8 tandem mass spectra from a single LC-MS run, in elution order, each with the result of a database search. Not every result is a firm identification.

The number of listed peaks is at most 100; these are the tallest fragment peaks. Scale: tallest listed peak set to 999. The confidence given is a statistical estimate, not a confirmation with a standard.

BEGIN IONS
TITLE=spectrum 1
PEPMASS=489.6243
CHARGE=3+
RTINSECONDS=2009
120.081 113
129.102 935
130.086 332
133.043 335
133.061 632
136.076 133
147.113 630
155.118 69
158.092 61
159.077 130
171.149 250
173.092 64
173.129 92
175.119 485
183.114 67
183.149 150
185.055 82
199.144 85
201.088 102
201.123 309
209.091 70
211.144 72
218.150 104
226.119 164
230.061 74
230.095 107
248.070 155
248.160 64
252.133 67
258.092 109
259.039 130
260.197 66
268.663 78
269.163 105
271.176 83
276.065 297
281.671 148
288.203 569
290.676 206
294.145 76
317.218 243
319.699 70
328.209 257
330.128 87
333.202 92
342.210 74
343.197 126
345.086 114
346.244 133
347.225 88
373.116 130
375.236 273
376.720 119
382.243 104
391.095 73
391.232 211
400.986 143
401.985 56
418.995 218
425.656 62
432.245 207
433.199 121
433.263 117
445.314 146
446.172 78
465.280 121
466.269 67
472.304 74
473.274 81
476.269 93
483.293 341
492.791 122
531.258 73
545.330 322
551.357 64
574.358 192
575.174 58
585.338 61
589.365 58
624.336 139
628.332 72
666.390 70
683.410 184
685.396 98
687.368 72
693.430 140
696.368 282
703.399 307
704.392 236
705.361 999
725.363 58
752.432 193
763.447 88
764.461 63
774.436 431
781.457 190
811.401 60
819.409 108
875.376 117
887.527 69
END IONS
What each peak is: 147.113 y1; 218.150 y2; 346.244 y3; 445.314 y4; 574.358 y5; 703.399 y6; 774.436 y7; 887.527 y8; 492.791 y9^2; 269.163 b2; 382.243 b3; 483.293 b4; 290.676 b5^2; 693.430 b6; 764.461 b7; 129.102 y1-18; 130.086 y1-17; 201.123 y2-17; 685.396 y6-18; 343.197 y6-18^2; 252.133 b2-17; 183.114 b3-17^2; 465.280 b4-18; 466.269 b4-17; 281.671 b5-18^2; 330.128 int(AEE)
Best match: (+26)-NKITPLAEEVKAK (confidence 0.90)
Intensity explained: 32% | Observed mass: 1465.851 Da

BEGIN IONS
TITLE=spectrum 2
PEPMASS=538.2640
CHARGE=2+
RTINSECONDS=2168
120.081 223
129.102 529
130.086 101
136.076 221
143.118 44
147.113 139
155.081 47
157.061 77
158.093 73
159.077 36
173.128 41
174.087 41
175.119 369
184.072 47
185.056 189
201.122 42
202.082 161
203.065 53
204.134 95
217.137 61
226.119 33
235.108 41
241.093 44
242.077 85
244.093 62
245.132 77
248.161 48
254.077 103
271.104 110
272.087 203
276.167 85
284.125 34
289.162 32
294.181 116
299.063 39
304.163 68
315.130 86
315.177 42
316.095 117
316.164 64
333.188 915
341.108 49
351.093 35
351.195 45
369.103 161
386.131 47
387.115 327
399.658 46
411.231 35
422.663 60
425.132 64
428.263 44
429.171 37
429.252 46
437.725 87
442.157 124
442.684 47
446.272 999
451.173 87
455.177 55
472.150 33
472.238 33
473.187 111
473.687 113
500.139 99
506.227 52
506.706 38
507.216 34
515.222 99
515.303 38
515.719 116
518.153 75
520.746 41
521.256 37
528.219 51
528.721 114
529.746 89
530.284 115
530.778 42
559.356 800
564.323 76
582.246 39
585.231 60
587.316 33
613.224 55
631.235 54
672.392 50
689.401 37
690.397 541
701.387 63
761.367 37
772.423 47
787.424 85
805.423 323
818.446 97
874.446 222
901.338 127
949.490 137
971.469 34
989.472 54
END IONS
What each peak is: 175.119 y1; 276.167 y2; 333.188 y3; 446.272 y4; 559.356 y5; 690.397 y6; 805.423 y7; 874.446 y8; 437.725 y8^2; 202.082 b2; 271.104 b3; 386.131 b4; 158.093 y1-17; 315.177 y3-18; 316.164 y3-17; 428.263 y4-18; 672.392 y6-18; 971.469 y9-17; 184.072 b2-18; 185.056 b2-17; 254.077 b3-17; 369.103 b4-17; 500.139 b5-17; 613.224 b6-17; 174.087 a2; 529.746 p-17^2; 159.077 int(GT); 217.137 int(ML-28); 245.132 int(ML); 316.095 int(S(-h2o)DM)
Best match: SNS(-h2o)DMLIGTR (confidence 0.85); or SNSD(-h2o)MLIGTR (confidence 0.05)
Elemental formula: C43H74N14O16S | Intensity explained: 52% | Observed mass: 1074.513 Da

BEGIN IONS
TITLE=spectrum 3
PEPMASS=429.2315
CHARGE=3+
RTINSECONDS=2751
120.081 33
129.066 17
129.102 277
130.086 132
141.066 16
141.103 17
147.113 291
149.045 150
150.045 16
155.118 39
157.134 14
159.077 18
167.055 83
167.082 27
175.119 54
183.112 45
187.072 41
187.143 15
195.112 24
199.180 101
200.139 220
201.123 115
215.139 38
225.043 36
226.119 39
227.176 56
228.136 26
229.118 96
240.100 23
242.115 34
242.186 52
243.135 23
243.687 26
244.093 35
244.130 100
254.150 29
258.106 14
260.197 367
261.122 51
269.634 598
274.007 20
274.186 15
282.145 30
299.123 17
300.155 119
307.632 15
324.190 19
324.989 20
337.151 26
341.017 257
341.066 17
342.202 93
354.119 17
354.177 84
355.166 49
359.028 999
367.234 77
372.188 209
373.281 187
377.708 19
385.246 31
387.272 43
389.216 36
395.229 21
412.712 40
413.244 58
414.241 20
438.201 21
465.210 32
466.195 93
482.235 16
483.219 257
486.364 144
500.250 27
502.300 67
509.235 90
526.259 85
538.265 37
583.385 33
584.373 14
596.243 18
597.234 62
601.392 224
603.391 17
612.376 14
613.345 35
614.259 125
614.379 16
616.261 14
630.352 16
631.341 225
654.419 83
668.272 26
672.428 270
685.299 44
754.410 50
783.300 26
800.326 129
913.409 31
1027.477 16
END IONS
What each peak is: 147.113 y1; 260.197 y2; 373.281 y3; 187.143 y3^2; 486.364 y4; 243.687 y4^2; 601.392 y5; 672.428 y6; 244.130 b2; 372.188 b3; 483.219 b4; 242.115 b4^2; 614.259 b5; 307.632 b5^2; 685.299 b6; 800.326 b7; 913.409 b8; 129.102 y1-18; 130.086 y1-17; 242.186 y2-18; 583.385 y5-18; 654.419 y6-18; 226.119 b2-18; 354.177 b3-18; 355.166 b3-17; 465.210 b4-18; 466.195 b4-17; 596.243 b5-18; 597.234 b5-17; 299.123 b5-17^2; 668.272 b6-17; 783.300 b7-17; 300.155 int(ADL); 342.202 int(DLI)
Best match: KDQQ(-nh3)MADLILK (confidence 0.70)
Observed mass: 1284.673 Da

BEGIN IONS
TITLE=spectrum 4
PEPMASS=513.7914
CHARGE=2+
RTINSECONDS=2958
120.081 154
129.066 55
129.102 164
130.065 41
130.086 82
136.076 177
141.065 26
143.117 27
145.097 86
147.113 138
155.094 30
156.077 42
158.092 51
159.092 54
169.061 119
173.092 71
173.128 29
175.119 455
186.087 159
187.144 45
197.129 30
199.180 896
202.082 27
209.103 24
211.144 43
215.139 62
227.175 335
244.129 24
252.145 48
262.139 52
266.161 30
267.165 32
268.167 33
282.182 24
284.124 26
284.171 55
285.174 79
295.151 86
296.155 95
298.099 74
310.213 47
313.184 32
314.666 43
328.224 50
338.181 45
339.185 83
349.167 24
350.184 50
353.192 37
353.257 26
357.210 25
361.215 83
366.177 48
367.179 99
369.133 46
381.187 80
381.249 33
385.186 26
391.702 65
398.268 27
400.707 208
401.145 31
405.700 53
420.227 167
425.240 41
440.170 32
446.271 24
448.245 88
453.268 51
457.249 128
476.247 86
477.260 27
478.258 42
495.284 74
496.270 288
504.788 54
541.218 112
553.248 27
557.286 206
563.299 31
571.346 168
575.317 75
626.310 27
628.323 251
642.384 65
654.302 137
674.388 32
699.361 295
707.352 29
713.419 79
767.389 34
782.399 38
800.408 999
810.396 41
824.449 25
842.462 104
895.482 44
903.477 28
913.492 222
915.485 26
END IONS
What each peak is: 147.113 y1; 420.227 y3; 557.286 y4; 628.323 y5; 314.666 y5^2; 699.361 y6; 350.184 y6^2; 800.408 y7; 400.707 y7^2; 913.492 y8; 457.249 y8^2; 227.175 b2; 328.224 b3; 767.389 b7; 129.102 y1-18; 130.086 y1-17; 782.399 y7-18; 391.702 y7-18^2; 895.482 y8-18; 448.245 y8-18^2; 310.213 b3-18; 381.249 b4-18; 199.180 a2; 504.788 p-18^2; 145.097 int(TA-28); 173.092 int(TA); 187.144 int(LT-28); 197.129 int(LT-18); 209.103 int(AH); 215.139 int(LT); 244.129 int(TAA); 298.099 int(HC(cam)); 357.210 int(LTAA); 369.133 int(AHC(cam)); 381.187 int(TAAH); 440.170 int(AAHC(cam))
Best match: ILTAAHC(cam)LK (confidence 0.99)
Elemental formula: C45H79N13O12S | Intensity explained: 55% | Observed mass: 1025.568 Da

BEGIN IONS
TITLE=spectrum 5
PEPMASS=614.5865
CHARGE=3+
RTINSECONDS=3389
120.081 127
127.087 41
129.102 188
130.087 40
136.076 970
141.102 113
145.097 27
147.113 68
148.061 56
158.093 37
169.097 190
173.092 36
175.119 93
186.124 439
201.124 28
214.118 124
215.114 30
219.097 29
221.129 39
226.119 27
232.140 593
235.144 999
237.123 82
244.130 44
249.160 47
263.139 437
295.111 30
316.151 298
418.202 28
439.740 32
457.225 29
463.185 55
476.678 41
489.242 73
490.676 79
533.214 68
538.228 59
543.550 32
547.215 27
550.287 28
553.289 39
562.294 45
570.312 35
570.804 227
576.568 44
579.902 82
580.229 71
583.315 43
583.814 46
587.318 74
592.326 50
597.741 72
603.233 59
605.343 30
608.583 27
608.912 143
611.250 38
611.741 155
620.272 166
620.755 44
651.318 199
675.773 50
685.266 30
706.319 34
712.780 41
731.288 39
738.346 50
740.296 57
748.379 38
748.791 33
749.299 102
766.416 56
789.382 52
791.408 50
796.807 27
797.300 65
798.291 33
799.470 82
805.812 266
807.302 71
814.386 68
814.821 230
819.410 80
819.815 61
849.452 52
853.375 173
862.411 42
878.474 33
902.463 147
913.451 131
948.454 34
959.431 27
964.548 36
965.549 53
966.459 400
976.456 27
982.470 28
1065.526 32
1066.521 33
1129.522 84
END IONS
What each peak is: 175.119 y1; 232.140 y2; 418.202 y4; 489.242 y5; 620.272 y6; 862.411 y8; 976.456 y9; 749.299 y13^2; 814.821 y14^2; 543.550 y14^3; 214.118 b2; 158.093 y1-17; 215.114 y2-17; 959.431 y9-17; 675.773 y12-18^2; 740.296 y13-18^2; 805.812 y14-18^2; 186.124 a2; 608.583 p-18^3; 608.912 p-17^3
Best match: NVMEEPQNLEMAADGR + a calcium ion in place of two protons (+37.947 Da) (site open) (confidence 0.90)
Observed mass: 1840.738 Da

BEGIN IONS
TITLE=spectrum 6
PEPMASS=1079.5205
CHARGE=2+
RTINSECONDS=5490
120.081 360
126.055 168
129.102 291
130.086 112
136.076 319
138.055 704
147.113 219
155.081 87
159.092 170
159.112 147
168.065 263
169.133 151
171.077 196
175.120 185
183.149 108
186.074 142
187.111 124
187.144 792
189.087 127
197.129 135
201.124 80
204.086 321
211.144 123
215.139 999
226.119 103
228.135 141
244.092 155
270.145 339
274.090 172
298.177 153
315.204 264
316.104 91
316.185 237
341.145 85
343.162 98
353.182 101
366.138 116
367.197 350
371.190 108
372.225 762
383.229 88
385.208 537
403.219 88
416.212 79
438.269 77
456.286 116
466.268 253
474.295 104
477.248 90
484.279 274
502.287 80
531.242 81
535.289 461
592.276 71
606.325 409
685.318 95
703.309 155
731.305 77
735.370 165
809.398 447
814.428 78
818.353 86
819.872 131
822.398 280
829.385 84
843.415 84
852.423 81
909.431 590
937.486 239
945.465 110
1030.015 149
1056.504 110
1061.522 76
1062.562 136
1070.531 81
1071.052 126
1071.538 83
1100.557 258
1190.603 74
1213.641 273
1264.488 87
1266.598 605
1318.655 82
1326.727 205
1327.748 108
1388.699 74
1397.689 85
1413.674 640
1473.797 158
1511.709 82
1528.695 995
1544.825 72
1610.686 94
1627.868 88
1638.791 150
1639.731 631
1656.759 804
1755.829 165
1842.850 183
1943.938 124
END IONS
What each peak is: 147.113 y1; 315.204 y3; 372.225 y4; 535.289 y5; 606.325 y6; 735.370 y7; 822.398 y8; 909.431 y9; 1056.504 y10; 1266.598 y12; 1413.674 y13; 1528.695 y14; 1656.759 y15; 1755.829 y16; 1842.850 y17; 215.139 b2; 316.185 b3; 403.219 b4; 502.287 b5; 129.102 y1-18; 130.086 y1-17; 201.124 y2-17; 1639.731 y15-17; 819.872 y15-18^2; 197.129 b2-18; 298.177 b3-18; 385.208 b4-18; 484.279 b5-18; 187.144 a2; 474.295 a5; 155.081 int(GP); 171.077 int(TS-18); 189.087 int(TS); 226.119 int(GPA); 228.135 int(VQ); 244.092 int(QD); 343.162 int(VQD); 416.212 int(TSVQ); 120.081 immonium F; 136.076 immonium Y
Best match: TLTSVQDFN(-nh3)LFSSEAYGPAK (confidence 0.75)
Observed mass: 2157.026 Da

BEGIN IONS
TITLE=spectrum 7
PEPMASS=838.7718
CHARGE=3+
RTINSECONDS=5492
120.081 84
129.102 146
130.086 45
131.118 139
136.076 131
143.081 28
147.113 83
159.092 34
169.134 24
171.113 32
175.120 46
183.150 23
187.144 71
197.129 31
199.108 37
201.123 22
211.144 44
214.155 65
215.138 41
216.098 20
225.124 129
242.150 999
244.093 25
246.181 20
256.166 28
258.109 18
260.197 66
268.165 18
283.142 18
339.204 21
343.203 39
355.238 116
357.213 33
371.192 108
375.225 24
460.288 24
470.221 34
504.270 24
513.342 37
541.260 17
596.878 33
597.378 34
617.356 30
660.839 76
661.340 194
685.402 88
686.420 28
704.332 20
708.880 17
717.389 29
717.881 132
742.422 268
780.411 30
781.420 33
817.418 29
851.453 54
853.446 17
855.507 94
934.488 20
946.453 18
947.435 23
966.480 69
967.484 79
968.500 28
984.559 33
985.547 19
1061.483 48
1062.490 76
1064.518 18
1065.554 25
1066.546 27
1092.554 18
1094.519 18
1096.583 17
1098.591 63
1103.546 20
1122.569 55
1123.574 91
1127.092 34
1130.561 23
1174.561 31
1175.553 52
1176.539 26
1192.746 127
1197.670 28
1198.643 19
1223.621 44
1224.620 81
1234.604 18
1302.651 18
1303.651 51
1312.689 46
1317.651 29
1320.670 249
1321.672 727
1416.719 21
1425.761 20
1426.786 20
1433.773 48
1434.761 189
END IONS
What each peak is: 175.120 y1; 460.288 y4; 685.402 y6; 343.203 y6^2; 742.422 y7; 855.507 y8; 984.559 y9; 1098.591 y10; 1197.670 y11; 1312.689 y12; 1425.761 y13; 143.081 b2; 256.166 b3; 357.213 b4; 1317.651 b11; 1416.719 b12; 339.204 b4-18; 159.092 immonium W
Best match: AAITSW(ox)WEKIDVNEIGPQALTR (confidence 0.20); or AAITSWW(ox)EKIDVNEIGPQALTR (confidence 0.20)
Observed mass: 2513.294 Da

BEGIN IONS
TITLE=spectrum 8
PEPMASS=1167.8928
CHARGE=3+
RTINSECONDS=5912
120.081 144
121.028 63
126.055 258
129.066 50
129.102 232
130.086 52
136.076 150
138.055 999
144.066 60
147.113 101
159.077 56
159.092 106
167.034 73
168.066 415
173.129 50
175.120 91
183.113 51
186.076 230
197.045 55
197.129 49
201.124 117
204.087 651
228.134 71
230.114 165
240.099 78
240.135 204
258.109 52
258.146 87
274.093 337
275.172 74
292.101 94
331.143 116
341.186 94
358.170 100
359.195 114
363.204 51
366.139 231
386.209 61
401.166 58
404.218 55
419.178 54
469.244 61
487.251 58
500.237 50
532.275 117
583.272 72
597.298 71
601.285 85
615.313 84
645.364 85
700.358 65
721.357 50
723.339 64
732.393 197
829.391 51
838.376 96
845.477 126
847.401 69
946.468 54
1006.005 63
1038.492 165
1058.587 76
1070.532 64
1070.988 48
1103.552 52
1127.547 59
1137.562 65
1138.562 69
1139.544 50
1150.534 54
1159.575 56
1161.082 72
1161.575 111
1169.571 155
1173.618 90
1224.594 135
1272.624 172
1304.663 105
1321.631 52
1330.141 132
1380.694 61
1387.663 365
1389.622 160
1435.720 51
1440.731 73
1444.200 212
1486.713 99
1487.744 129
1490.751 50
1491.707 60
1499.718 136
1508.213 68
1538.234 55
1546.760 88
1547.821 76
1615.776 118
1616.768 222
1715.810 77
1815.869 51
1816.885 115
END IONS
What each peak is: 147.113 y1; 275.172 y2; 404.218 y3; 532.275 y4; 645.364 y5; 732.393 y6; 845.477 y7; 1058.587 y9; 1173.618 y10; 1304.663 y11; 1006.005 y17^2; 1070.532 y18^2; 1272.624 y22^2; 1330.141 y23^2; 1387.663 y24^2; 1444.200 y25^2; 1508.213 y26^2; 1715.810 y30^2; 159.077 b2; 258.146 b3; 359.195 b4; 487.251 b5; 615.313 b6; 1491.707 b14; 129.102 y1-18; 130.086 y1-17; 386.209 y3-18; 946.468 y16-18^2; 1161.575 y20-18^2; 1321.631 y23-17^2; 1499.718 y26-17^2; 240.135 b3-18; 341.186 b4-18; 469.244 b5-18; 597.298 b6-18; 401.166 int(LDN(deam)G); 120.081 immonium F
Best match: ASVTQQLDN(deam)GFSLETTFDNKMDNVLSLQEQK (confidence 0.98)
Elemental formula: C149H237N39O56S | Intensity explained: 34% | Observed mass: 3500.657 Da

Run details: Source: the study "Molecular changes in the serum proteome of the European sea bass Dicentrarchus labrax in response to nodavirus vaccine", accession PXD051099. Organism: Dicentrarchus labrax. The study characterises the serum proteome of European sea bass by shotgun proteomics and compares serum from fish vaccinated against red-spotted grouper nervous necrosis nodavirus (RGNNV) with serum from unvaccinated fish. Protease: trypsin. Acquired on Orbitrap Exploris 480.